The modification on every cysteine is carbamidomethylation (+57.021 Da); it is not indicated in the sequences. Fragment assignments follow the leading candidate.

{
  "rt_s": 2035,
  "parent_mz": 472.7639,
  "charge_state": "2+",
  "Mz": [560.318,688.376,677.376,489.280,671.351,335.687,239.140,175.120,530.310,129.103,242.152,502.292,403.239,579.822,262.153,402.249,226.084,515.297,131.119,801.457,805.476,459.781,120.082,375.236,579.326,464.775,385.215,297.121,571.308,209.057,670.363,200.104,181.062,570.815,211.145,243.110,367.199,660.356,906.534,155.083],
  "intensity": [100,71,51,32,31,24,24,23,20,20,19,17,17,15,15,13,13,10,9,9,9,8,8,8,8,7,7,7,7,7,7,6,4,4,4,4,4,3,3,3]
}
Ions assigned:
- y1, 175.120
- y2, 262.153
- y3, 375.236
- y4, 489.280
- y5, 560.318
- y6, 688.376
- y7, 801.457
- y6-18, 670.363
- y6-17, 671.351
- y6-18^2, 335.687
- b2-18, 239.140
- b3-18, 367.199
- internal QA, 200.104
- internal IQ, 242.152
Match: (ac)-TIQANLSR
Reliability: almost certain, 99%
Calculated mass: 943.5087 Da; Precursor mass error: +4.8 ppm; Protein match: Peroxisomal sarcosine oxidase (PIPOX, Q9P0Z9); Location: 105-112; Taxon: Homo sapiens; Residues the ladder does not order: none

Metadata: Species of origin: Homo sapiens. Cleaved with trypsin. Method used for fragmentation: HCD.